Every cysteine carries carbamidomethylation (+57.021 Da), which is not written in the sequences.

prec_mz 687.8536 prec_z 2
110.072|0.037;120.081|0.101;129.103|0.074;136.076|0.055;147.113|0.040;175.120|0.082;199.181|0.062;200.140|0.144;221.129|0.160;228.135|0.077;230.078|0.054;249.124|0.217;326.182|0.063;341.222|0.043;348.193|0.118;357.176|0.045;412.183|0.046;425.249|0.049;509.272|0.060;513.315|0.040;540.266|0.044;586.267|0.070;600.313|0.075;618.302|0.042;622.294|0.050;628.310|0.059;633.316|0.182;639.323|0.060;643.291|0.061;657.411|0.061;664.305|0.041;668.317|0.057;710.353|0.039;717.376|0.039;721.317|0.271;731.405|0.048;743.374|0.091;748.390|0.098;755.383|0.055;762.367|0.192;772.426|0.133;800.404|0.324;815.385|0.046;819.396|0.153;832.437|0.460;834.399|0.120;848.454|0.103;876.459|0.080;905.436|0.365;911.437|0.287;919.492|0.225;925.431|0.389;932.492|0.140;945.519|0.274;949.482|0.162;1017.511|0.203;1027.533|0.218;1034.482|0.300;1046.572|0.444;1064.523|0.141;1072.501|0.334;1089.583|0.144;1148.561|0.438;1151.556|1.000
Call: NLLEALGGEEAMK
Certainty: 90%
Mods: none
Formula: C58H99N15O21S
Theoretical neutral mass: 1373.6861 Da
Precursor mass error: +4.8 ppm
Explained intensity: 15%
Bonds covered: 7 of 12
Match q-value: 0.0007
From protein: RNA cytidine acetyltransferase (BN1205_071125, V4YZY2)
Organism: Toxoplasma gondii
Observed mass: 1373.693 Da
Stretches of unproven order: N1-L2, G8-M12
Fragment assignments:
905.436,y9
1034.482,y10
721.317,y7
200.140,a2
834.399,y8
228.135,b2
129.103,y1-H2O
341.222,b3
664.305,y6
147.113,y1

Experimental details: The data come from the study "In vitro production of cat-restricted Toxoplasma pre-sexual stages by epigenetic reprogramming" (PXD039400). The study's record names Homo sapiens and Toxoplasma gondii RH. Sample details: strain: RH AP2XII-1 mAID / AP2XI-2 mAID; material: infected human foreskin fibroblast cells; genotype: AP2XII-1 and AP2XI-2 conditional double knockdown (auxin-inducible degron); treatment: indole-3-acetic acid (AP2 depletion); time: 48 h; medium: DMEM with 10% fetal bovine serum. Proteins were proteolysed with trypsin. Spectra from Q Exactive HF.